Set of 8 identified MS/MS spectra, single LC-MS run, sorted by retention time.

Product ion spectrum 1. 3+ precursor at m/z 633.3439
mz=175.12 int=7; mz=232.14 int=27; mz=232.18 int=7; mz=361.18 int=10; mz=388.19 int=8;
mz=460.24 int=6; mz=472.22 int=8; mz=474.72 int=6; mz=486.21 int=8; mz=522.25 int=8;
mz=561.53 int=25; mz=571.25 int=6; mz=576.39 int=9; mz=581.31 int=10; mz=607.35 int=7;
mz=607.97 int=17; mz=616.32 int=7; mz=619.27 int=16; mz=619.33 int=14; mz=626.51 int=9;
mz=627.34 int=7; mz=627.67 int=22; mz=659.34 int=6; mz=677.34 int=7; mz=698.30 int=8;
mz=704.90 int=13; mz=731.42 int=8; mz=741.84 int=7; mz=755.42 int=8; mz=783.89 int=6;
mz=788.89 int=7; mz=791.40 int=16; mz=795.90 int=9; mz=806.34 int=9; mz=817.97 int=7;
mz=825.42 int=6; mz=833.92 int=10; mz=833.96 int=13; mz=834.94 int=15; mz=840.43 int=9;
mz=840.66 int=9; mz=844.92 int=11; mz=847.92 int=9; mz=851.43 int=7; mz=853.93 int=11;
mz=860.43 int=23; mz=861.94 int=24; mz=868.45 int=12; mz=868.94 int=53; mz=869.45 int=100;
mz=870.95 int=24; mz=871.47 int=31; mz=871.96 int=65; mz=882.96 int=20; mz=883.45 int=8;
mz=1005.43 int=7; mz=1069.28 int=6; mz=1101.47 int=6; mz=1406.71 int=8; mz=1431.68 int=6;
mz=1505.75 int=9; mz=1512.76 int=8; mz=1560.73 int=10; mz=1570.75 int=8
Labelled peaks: 175.12 y1 +R; 232.14 y2 +G; 361.18 y3 +E; 619.27 y5 +EE; 388.19 y6²⁺ +R; 704.90 b7²⁺; 833.96 b9²⁺ +EE; 472.22 y4-H2O; 627.34 precursor-H2O³⁺; 627.67 precursor-NH3³⁺
Best hit: [TMTpro]-K[TMTpro]AEGEREEEGR [0.90]
Modifications: a TMTpro tag on the N-terminus and a TMTpro tag on K1
Chemical formula: C66[13C]14H134N20[15N]4O28
Calculated mass: 1897.0150 Da
Species: Homo sapiens
Neutral mass: 1897.010 Da

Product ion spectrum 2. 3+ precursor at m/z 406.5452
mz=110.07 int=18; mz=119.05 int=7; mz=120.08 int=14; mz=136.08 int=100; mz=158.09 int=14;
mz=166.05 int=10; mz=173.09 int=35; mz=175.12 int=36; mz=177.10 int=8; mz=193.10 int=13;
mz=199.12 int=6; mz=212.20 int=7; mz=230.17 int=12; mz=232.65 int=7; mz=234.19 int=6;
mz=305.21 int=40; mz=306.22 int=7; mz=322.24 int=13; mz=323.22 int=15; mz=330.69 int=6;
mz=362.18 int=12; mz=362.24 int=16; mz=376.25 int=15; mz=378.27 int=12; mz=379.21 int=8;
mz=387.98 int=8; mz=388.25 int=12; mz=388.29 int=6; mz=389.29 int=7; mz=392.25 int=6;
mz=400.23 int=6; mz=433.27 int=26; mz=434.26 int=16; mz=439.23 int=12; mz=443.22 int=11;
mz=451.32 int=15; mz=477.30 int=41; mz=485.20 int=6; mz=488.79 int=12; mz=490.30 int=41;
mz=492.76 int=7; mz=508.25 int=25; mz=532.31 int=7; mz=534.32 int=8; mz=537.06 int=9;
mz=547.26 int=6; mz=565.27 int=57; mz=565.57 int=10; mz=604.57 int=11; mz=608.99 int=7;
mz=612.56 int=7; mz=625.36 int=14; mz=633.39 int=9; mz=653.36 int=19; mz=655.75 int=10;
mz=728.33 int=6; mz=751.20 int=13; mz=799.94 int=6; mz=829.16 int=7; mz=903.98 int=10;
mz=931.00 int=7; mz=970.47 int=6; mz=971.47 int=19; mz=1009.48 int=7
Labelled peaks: 175.12 y1 +R; 379.21 y3 +GF; 508.25 y4 +E; 565.27 y5 +G; 728.33 y6 +Y; 433.27 b1 +[TMTpro]-Q; 490.30 b2 +G; 653.36 b3 +Y; 158.09 y1-NH3; 362.18 y3-NH3; 547.26 y5-H2O; 625.36 a3; 120.08 imm. F; 136.08 imm. Y; 305.21 tag ion
Best hit: [TMTpro]-QGYGEGFR [0.99]
Modifications: a TMTpro tag on the N-terminus
Chemical formula: C48[13C]7H81N13[15N]2O16
Calculated mass: 1216.6161 Da
Neutral mass: 1216.614 Da

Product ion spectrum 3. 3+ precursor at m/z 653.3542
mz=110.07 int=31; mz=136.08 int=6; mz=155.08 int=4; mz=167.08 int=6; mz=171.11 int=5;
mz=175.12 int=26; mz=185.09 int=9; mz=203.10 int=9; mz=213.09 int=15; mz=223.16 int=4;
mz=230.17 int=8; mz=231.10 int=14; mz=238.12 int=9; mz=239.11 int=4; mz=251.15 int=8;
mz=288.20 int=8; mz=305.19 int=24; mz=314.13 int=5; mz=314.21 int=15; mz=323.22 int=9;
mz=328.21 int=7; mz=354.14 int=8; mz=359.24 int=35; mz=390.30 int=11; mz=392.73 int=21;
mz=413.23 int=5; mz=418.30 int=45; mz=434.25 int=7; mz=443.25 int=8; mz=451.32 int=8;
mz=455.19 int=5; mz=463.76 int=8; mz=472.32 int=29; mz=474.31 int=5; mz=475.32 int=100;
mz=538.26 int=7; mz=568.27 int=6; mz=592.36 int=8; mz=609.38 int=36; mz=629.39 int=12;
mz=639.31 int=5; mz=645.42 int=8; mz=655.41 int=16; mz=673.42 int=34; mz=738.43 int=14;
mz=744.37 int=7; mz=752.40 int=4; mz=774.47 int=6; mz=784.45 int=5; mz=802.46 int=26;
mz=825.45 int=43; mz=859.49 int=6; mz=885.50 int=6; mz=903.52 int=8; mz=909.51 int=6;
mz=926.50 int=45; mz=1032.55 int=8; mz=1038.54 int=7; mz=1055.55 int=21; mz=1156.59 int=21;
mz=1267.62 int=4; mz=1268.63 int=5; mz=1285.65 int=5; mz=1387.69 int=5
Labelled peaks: 175.12 y1 +R; 288.20 y2 +I; 359.24 y3 +A; 472.32 y4 +I; 609.38 y5 +H; 305.19 y5²⁺; 738.43 y6 +E; 825.45 y7 +S; 413.23 y7²⁺; 926.50 y8 +T; 463.76 y8²⁺; 1055.55 y9 +E; 1156.59 y10 +T; 1285.65 y11 +E; 418.30 b1 +[TMTpro]-L; 475.32 b2 +G; 673.42 b4 +PT; 802.46 b5 +E; 903.52 b6 +T; 1032.55 b7 +E; 592.36 y5-NH3; 1267.62 y11-H2O; 655.41 b4-H2O; 784.45 b5-H2O; 885.50 b6-H2O; 390.30 a1; 645.42 a4; 774.47 a5; 155.08 int. GP; 203.10 int. TE-CO; 213.09 int. TE-H2O; 223.16 int. HI-CO; 231.10 int. TE; 251.15 int. HI; 354.14 int. SEH; 455.19 int. TSEH; 110.07 imm. H; 1268.63 y11-H2O+i
Best hit: [TMTpro]-LGPTETETSEHIAIR [0.99]
Modifications: a TMTpro tag on the N-terminus
Chemical formula: C78[13C]7H141N21[15N]2O29
Calculated mass: 1957.0441 Da
Species: Homo sapiens
Neutral mass: 1957.041 Da

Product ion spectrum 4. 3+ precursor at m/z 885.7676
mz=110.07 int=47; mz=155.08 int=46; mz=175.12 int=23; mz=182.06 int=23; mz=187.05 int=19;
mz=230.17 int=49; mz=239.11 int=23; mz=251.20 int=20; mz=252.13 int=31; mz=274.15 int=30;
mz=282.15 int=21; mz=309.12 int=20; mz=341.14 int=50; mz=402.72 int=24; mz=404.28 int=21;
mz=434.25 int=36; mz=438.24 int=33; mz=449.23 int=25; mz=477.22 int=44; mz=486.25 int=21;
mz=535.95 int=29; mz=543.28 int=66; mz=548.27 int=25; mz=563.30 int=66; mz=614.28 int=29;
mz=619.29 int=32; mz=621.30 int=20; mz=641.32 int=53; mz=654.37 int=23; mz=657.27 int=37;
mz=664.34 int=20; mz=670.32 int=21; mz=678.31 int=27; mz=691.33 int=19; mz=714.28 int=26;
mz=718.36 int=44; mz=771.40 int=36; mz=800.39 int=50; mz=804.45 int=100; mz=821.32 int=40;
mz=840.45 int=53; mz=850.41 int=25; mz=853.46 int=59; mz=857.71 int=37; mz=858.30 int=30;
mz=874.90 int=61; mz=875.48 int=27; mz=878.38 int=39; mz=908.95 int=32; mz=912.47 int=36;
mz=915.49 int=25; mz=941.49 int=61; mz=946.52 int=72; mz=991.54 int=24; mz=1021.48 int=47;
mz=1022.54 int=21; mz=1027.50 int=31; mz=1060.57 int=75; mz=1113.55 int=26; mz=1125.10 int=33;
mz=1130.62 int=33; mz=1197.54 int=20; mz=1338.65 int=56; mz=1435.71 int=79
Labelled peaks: 175.12 y1 +R; 477.22 y4 +C[Carbamidomethyl]AA; 239.11 y4²⁺; 614.28 y5 +H; 840.45 y7 +LL; 941.49 y8 +T; 1113.55 y10 +GD; 641.32 y12²⁺ +PA; 1338.65 y13 +G; 1435.71 y14 +P; 718.36 y14²⁺; 434.25 b1 +[TMTpro]-E; 563.30 b2 +E; 804.45 b4 +LQ; 875.48 b5 +A; 946.52 b6 +A; 1060.57 b8 +GG; 548.27 y10-H2O²⁺; 252.13 int. PGP; 110.07 imm. H
Best hit: [TMTpro]-EELQAAGGC[Carbamidomethyl]PGPAGDTLLHC[Carbamidomethyl]AAR [0.99]
Modifications: a TMTpro tag on the N-terminus, carbamidomethylation on C9 and carbamidomethylation on C20
Chemical formula: C104[13C]7H180N32[15N]2O37S2
Calculated mass: 2654.2866 Da
Species: Homo sapiens
Neutral mass: 2654.281 Da

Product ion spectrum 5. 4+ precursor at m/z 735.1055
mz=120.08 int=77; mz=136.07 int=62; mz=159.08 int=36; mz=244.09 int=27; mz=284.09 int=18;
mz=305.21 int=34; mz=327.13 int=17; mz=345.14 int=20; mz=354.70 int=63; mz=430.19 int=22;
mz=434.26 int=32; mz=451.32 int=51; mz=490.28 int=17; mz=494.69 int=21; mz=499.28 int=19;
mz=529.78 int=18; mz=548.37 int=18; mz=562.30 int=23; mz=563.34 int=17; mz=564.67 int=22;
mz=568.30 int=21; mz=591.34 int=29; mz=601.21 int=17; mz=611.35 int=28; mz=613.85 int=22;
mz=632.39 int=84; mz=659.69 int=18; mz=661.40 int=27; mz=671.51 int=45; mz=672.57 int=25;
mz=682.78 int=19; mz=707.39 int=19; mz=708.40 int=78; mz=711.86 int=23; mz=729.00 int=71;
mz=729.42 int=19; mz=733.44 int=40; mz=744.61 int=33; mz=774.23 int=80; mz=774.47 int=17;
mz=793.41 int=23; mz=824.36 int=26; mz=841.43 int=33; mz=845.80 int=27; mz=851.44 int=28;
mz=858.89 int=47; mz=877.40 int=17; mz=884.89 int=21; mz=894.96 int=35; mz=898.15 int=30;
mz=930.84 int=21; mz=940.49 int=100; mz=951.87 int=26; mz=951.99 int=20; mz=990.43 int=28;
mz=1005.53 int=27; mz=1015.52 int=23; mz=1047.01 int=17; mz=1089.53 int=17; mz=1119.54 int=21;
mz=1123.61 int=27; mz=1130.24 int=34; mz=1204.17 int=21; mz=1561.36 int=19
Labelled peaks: 451.32 y1 +K[TMTpro]; 611.35 y2 +C[Carbamidomethyl]; 708.40 y3 +P; 354.70 y3²⁺; 434.26 b1 +[TMTpro]-E; 632.39 b3 +VV; 733.44 b4 +T; 1123.61 b7 +DQF; 120.08 imm. F; 305.21 tag ion
Best hit: [TMTpro]-EVVTDQFLC[Carbamidomethyl]SGTQEDESPC[Carbamidomethyl]K[TMTpro] [0.90]
Modifications: a TMTpro tag on the N-terminus, carbamidomethylation on C9, carbamidomethylation on C19 and a TMTpro tag on K20
Chemical formula: C111[13C]14H199N27[15N]4O45S2
Calculated mass: 2936.4029 Da
Species: Homo sapiens
Neutral mass: 2936.393 Da

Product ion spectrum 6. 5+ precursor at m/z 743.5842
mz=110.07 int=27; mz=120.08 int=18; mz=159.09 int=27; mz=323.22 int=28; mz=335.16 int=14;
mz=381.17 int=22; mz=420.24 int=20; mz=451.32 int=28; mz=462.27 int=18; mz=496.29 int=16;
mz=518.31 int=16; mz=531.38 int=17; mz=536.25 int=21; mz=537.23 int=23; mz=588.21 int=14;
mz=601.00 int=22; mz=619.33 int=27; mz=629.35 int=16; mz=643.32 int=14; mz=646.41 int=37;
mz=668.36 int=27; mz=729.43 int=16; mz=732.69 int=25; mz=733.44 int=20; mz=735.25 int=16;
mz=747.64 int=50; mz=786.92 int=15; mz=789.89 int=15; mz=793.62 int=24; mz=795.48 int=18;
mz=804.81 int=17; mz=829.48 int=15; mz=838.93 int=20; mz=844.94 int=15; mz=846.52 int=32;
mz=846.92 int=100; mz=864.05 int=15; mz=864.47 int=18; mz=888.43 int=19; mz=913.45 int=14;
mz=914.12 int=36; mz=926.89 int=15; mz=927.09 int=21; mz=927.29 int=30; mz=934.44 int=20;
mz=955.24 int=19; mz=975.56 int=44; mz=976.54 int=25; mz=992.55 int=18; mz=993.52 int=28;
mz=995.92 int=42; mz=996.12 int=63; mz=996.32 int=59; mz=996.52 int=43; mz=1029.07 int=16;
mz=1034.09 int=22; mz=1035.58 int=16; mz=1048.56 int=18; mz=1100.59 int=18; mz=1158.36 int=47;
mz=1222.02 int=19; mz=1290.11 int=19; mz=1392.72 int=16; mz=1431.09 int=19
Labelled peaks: 451.32 y1 +K[TMTpro]; 619.33 y8²⁺; 846.92 y12²⁺; 531.38 b2 +[TMTpro]-LL; 646.41 b3 +D; 733.44 b4 +S; 846.52 b5 +L; 975.56 b6 +E; 381.17 int. EPPG
Best hit: [TMTpro]-LLDSLEPPGEPGPSTNIPENDTVDGREEK[TMTpro] [0.90]
Modifications: a TMTpro tag on the N-terminus and a TMTpro tag on K29
Chemical formula: C147[13C]14H259N37[15N]4O58
Calculated mass: 3712.8929 Da
Species: Homo sapiens
Neutral mass: 3712.885 Da

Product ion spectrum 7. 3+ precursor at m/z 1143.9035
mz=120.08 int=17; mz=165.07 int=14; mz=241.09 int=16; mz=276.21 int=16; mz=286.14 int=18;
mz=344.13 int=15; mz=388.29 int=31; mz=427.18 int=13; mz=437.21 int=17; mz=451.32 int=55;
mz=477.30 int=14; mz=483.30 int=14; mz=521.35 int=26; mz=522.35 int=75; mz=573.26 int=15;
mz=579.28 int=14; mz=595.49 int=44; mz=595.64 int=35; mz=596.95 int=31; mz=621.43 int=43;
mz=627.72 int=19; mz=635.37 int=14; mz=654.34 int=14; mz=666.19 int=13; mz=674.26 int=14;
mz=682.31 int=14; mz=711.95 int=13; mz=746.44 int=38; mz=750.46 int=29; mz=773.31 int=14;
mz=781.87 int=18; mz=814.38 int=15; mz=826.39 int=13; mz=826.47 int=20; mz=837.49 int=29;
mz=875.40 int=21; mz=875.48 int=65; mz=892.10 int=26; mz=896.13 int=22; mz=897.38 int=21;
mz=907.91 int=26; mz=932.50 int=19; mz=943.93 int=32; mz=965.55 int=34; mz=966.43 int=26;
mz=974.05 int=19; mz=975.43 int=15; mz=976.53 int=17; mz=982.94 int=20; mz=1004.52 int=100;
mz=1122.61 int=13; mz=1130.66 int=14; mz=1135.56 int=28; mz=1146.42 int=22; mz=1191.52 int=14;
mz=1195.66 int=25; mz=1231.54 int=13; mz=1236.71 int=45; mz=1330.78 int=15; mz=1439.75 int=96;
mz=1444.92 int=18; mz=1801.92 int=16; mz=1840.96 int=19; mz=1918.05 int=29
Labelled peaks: 451.32 y1 +K[TMTpro]; 522.35 y2 +A; 621.43 y3 +V; 750.46 y4 +E; 837.49 y5 +S; 965.55 y6 +Q; 1236.71 y9 +SAI; 746.44 b4; 875.48 b5 +E; 1004.52 b6 +E; 344.13 int. PMD
Best hit: [TMTpro]-QLAEEEPMDTDQGNSMLSAIQSEVAK[TMTpro] [0.90]
Modifications: a TMTpro tag on the N-terminus and a TMTpro tag on K26
Chemical formula: C131[13C]14H239N33[15N]4O53S2
Calculated mass: 3428.6936 Da
Species: Homo sapiens
Neutral mass: 3428.689 Da

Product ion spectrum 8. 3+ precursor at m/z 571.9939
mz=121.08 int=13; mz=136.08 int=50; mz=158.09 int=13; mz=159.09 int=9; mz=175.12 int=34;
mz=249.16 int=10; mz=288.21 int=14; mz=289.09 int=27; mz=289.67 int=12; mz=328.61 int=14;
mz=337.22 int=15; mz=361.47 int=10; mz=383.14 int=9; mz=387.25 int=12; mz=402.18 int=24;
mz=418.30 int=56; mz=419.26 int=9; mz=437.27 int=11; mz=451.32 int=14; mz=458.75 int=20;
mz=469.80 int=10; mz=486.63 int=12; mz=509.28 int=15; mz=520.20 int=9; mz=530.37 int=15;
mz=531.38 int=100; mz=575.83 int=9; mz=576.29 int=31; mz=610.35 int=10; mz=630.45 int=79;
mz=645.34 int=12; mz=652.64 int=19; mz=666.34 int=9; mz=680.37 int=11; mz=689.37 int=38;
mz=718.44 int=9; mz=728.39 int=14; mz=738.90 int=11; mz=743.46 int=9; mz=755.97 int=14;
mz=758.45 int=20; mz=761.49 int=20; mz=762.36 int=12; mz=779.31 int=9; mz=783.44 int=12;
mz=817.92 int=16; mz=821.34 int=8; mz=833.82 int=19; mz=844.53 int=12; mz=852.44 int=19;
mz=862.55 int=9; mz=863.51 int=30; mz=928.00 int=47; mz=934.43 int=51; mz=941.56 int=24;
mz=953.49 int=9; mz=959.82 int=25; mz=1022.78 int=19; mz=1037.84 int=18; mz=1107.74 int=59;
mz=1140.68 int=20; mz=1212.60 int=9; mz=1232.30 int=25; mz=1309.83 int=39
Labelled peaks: 175.12 y1 +R; 288.21 y2 +I; 576.29 y4 +C[Carbamidomethyl]Q; 689.37 y5 +L; 852.44 y6 +Y; 953.49 y7 +T; 418.30 b1 +[TMTpro]-L; 531.38 b2 +I; 630.45 b3 +V; 761.49 b4 +M; 158.09 y1-NH3; 844.53 b5-H2O; 402.18 int. LC[Carbamidomethyl]Q; 136.08 imm. Y
Best hit: [TMTpro]-LIVMTYLC[Carbamidomethyl]QIR [0.99]
Modifications: a TMTpro tag on the N-terminus and carbamidomethylation on C8
Chemical formula: C71[13C]7H133N17[15N]2O19S2
Calculated mass: 1712.9642 Da
Species: Homo sapiens
Neutral mass: 1712.960 Da

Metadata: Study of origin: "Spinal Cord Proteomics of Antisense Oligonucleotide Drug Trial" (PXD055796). The origin of the sample is Homo sapiens. Post-mortem spinal cord tissue from C9orf72 ALS patients treated with the antisense oligonucleotide BIIB078, untreated C9orf72 ALS cases and controls was profiled by global proteomics to assess target engagement and proteome changes. Samples were TMT-multiplexed in two batches, each fractionated offline by high-pH reversed-phase chromatography. Sample details: run type: fraction series; material: spinal cord tissue; extract: high-pH reversed-phase peptide fraction; fraction: 55. Proteins were proteolysed with trypsin. The peptide ions were fragmented by HCD; the mass spectrometer was Orbitrap Astral.